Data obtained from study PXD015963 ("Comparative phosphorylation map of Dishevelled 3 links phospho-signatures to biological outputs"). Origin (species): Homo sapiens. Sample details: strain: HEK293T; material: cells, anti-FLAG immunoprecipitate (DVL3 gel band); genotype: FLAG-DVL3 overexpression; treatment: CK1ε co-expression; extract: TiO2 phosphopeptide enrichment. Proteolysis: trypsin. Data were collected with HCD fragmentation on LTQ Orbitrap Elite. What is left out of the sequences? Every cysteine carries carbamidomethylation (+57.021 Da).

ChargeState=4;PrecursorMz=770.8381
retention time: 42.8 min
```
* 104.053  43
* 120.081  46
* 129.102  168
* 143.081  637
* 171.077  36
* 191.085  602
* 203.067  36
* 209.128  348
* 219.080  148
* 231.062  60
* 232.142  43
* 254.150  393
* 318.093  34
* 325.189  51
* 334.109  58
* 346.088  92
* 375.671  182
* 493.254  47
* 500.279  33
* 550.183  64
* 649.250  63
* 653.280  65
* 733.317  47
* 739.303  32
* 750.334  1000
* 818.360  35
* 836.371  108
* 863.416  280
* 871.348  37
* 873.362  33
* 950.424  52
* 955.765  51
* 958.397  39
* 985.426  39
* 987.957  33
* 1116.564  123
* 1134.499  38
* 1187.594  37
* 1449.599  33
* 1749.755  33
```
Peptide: SMDQDFGVVKEEIS(ph)DDNARLPCFNGR picked at isotope +1
Probability: 0.90
Next best: -
Matched intensity: 51%
Source protein: Segment polarity protein dishevelled homolog DVL-2 (DVL2, O14641)
Organism: Homo sapiens
Precursor neutral mass: 3079.323 Da (M+1 peak)
Residues the ladder does not order: S1-M2, Q4-R19, F23-N24, G25-R26
Assignments: 104.053 = imm. M | 120.081 = imm. F | 191.085 = a2+ | 203.067 = int(DD-CO) | 219.080 = b2+ | 231.062 = int(DD) | 232.142 = y2+ | 334.109 = b3+ | 375.671 = y6++ | 493.254 = y4+ | 653.280 = y5+ | 733.317 = y6-NH3+ | 750.334 = y6+ | 863.416 = y7+ | 1187.594 = y10-NH3+